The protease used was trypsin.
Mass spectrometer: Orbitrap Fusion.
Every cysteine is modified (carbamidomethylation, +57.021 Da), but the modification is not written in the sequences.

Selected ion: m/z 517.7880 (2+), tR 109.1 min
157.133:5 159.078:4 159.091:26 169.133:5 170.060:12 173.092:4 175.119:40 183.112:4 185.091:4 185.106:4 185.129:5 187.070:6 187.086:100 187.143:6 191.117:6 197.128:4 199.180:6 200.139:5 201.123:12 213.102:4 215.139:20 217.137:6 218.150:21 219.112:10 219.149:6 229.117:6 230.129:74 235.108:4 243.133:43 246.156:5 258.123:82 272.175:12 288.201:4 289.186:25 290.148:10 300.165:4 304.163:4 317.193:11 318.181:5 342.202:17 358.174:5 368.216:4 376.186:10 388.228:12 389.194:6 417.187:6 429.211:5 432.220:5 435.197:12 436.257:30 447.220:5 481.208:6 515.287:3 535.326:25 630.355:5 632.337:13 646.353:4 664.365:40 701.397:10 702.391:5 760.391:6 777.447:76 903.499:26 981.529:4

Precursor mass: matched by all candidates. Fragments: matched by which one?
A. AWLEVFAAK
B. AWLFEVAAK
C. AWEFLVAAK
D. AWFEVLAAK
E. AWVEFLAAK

A
Matched ions (b and y): 7 for A, 5 for B, 4 for C, 4 for D and 4 for E.

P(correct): 99%
What each peak is:
159.091 imm(W)
191.117 int FA-CO
200.139 y2-H2O
201.123 y2-NH3
215.139 int LE-CO
218.150 y2
219.112 int FA
229.117 int EV
230.129 a2
243.133 int LE
258.123 b2
289.186 y3
290.148 int FAA
318.181 int VFA
342.202 int LEV
358.174 int EVF-H2O
376.186 int EVF
429.211 int WLE
436.257 y4
535.326 y5
646.353 y6-H2O
664.365 y6
777.447 y7